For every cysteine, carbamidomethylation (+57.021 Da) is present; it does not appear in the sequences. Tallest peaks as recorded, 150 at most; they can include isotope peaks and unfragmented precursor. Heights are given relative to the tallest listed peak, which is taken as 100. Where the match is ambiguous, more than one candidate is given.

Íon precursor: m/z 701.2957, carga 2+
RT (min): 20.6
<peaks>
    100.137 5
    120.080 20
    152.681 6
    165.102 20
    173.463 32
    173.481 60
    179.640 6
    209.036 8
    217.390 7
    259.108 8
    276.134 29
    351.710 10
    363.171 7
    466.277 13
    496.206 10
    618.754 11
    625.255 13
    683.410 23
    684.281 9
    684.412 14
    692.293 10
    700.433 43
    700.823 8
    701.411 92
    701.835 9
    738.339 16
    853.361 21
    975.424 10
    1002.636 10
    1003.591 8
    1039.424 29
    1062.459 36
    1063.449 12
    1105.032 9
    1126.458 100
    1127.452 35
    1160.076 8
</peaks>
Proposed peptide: FQSGEDLESM[Oxidation]DK (99%)
Modifications: oxidation on M10
Formula: C57H88N14O25S
Matched intensity: 46%
Backbone bonds with an ion: 6 of 11
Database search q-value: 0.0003
Protein: Elongation factor 3 (tef3, B6K119)
Position in protein: 767-778
Protein's organism: Schizosaccharomyces japonicus
Precursor neutral mass: 1400.577 Da
Order not fixed by the main ion series: F1-Q2, G4-E5, S9-K12
Fragment assignments: y10 at 1126.458, y10-CH4SO at 1062.459, y10 13C at 1127.452, b2 at 276.134, y9 at 1039.424, y7 at 853.361, imm. F at 120.080, y6 at 738.339, y5 at 625.255, y11-H2O^2 at 618.754, prec-H2O^2 at 692.293, y4 at 496.206, y9-CH4SO at 975.424, b2-NH3 at 259.108, b3 at 363.171

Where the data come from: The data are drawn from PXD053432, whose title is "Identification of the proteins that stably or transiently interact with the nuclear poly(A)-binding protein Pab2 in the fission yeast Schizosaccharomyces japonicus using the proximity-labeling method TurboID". The biological material was derived from Schizosaccharomyces japonicus. Experimental condition: material: vegetative cells; genotype: Pab2-TurboID fusion; treatment: bait: Pab2-TurboID proximity labeling; extract: streptavidin enrichment of biotinylated proteins. The digest was prepared with trypsin. For these measurements the instrument was Orbitrap Fusion and fragmentation was done by HCD.